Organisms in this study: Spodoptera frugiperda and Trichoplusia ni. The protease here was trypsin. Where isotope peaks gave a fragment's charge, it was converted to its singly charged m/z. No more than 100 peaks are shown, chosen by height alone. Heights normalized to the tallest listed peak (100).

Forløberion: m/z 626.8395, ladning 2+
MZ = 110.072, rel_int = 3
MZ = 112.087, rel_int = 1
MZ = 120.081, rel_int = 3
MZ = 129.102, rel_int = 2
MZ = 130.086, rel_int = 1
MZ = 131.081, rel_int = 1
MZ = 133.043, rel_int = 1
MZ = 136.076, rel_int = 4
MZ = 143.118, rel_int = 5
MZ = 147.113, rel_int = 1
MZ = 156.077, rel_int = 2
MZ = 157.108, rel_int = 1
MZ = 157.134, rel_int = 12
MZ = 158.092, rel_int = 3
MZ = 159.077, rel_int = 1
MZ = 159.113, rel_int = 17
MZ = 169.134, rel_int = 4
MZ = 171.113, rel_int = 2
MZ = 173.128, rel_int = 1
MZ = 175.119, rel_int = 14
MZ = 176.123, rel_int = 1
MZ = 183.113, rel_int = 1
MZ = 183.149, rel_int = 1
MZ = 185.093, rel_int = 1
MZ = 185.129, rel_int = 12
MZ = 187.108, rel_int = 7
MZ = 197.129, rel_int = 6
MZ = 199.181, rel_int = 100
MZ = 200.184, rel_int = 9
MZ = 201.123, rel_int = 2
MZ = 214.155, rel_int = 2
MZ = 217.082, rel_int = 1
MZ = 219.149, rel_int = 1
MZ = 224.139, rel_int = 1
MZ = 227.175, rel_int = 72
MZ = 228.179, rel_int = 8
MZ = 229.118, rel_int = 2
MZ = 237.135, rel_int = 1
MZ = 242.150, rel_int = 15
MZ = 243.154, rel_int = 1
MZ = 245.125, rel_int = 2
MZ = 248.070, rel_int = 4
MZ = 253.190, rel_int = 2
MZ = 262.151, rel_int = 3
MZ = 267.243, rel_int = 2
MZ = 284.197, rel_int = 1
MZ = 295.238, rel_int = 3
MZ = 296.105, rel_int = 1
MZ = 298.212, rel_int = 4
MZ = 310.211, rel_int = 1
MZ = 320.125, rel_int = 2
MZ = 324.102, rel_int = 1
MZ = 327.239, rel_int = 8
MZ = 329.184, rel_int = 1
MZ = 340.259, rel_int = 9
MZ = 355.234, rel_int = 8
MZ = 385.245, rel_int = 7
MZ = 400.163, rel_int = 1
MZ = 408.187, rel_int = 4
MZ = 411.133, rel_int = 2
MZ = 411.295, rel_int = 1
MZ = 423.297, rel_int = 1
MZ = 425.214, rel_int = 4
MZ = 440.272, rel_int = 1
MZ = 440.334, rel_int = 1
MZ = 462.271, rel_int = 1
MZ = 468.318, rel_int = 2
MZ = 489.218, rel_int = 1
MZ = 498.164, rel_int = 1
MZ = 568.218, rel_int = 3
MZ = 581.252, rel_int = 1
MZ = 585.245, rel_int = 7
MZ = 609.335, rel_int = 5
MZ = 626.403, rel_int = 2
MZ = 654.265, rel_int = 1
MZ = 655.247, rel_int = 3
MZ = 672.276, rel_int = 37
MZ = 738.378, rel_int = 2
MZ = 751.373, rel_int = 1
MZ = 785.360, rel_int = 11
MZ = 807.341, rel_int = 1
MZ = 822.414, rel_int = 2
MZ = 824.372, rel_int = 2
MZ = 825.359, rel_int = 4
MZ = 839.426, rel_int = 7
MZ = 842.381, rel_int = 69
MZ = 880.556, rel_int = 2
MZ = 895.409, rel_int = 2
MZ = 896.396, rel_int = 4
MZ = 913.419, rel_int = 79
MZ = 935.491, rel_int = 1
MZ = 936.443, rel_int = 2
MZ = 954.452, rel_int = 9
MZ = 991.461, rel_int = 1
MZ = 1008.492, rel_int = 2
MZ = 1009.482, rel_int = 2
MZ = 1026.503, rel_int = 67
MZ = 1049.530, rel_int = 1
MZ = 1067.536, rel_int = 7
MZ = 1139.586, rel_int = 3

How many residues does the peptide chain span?
Residue count: 11.

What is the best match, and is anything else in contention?
LIIAGISC(cam)YSR
Reliability: secure, 99%
Not ruled out: nothing close

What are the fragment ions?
[(112.087, "imm. R-NH3"), (133.043, "imm. C(cam)"), (136.076, "imm. Y"), (143.118, "int GI-CO"), (157.108, "y1-H2O"), (157.134, "int IA-CO"), (158.092, "y1-NH3"), (171.113, "int GI"), (173.128, "int IS-CO"), (175.119, "y1"), (176.123, "y1+i"), (183.113, "int IS-H2O"), (185.129, "int IA"), (199.181, "a2"), (200.184, "a2+i"), (201.123, "int IS"), (227.175, "b2"), (228.179, "b2+i"), (242.150, "int IAG"), (243.154, "int IAG+i"), (245.125, "y2-NH3"), (248.070, "int SC(cam)"), (262.151, "y2"), (296.105, "int C(cam)Y-CO"), (298.212, "int IIA"), (324.102, "int C(cam)Y"), (329.184, "int AGIS"), (340.259, "b3"), (355.234, "int IIAG"), (408.187, "y3-NH3"), (411.133, "int SC(cam)Y"), (411.295, "b4"), (425.214, "y3"), (468.318, "b5"), (498.164, "int SC(cam)YS"), (568.218, "y4-NH3"), (585.245, "y4"), (654.265, "y5-H2O"), (655.247, "y5-NH3"), (672.276, "y5"), (785.360, "y6"), (824.372, "y7-H2O"), (825.359, "y7-NH3"), (842.381, "y7"), (895.409, "y8-H2O"), (896.396, "y8-NH3"), (913.419, "y8"), (1008.492, "y9-H2O"), (1009.482, "y9-NH3"), (1026.503, "y9"), (1139.586, "y10")]

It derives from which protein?
Serine hydroxymethyltransferase (LOC118264377, A0A9R0CXL6, Spodoptera frugiperda), residues 233 to 243 (not unique: other genes encoding it, 1).